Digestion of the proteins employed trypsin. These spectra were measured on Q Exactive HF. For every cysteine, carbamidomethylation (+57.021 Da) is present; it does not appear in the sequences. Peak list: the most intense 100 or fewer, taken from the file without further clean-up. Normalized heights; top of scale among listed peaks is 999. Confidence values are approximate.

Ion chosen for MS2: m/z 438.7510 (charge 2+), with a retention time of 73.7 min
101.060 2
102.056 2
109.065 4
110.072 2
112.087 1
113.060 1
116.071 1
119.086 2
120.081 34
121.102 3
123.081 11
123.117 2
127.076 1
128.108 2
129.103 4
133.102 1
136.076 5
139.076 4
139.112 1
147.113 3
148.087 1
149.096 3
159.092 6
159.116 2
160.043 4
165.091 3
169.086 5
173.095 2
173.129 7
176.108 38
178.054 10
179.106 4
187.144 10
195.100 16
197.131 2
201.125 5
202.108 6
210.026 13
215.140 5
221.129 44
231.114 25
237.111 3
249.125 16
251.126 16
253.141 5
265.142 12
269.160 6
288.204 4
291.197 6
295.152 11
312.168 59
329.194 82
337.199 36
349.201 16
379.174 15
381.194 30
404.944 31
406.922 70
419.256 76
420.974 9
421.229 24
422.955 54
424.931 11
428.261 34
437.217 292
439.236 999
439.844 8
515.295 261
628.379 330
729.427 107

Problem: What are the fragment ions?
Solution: 329.194 -> y3 | 428.261 -> y4 | 515.295 -> y5 | 628.379 -> y6 | 729.427 -> y7 | 249.125 -> b2 | 312.168 -> y3-NH3 | 231.114 -> b2-H2O | 221.129 -> a2 | 173.129 -> internal-LS-CO | 187.144 -> internal-TL-CO | 197.131 -> internal-VP | 201.125 -> internal-LS | 215.140 -> internal-TL | 112.087 -> imm(R-NH3) | 120.081 -> imm(F)

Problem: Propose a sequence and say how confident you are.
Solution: FTLSVPGR
Certainty: 99%
Not ruled out: -

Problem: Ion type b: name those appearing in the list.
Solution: b2.

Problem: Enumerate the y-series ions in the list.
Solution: y3, y4, y5, y6 and y7.

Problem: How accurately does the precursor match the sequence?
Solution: m/z calculated: 438.7505. Resulting error: +1.1 ppm.